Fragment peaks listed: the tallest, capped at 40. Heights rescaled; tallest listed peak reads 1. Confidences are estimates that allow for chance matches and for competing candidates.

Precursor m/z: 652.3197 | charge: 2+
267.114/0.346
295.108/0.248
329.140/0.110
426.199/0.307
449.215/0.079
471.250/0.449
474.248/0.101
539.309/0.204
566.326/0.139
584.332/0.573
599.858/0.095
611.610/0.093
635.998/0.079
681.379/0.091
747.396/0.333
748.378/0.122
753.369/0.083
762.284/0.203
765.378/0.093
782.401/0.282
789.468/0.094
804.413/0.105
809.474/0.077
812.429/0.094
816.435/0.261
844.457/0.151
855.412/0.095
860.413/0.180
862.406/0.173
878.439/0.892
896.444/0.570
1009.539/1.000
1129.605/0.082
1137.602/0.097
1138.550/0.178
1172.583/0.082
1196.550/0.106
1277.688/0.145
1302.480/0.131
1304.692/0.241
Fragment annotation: 267.11 = a2 | 295.11 = b2 | 426.20 = y3 | 471.25 = internal INDK | 782.40 = y6 | 860.41 = b7-H2O | 878.44 = b7 | 896.44 = y7 | 1009.54 = y8 | 1138.55 = b9 | 1172.58 = y9
Potential peptides:
#1 MYINDKLPYF [almost certain]
Molecular formula: C63H90N12O16S
Calculated monoisotopic mass: 1302.6318 Da
Precursor error: -5.4 ppm
Matched intensity: 52%
Source protein: Ubiquitin carboxyl-terminal hydrolase 28 (USP28, Q96RU2)
Residues: 646-655
Order taken from the database: D5-L7, P8-Y9

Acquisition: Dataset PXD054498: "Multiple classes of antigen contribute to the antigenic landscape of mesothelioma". Material from Homo sapiens was analysed. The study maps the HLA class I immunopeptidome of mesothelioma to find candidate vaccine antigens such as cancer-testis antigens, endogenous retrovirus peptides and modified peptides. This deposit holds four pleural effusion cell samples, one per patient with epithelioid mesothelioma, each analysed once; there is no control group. Conditions of this sample: material: pleural effusion cells; clinical group: epithelioid malignant pleural mesothelioma; extract: HLA class I peptides (W6/32 immunoprecipitation). Undigested sample; no protease applied. Acquisition instrument: Bruker Daltonics timsTOF series.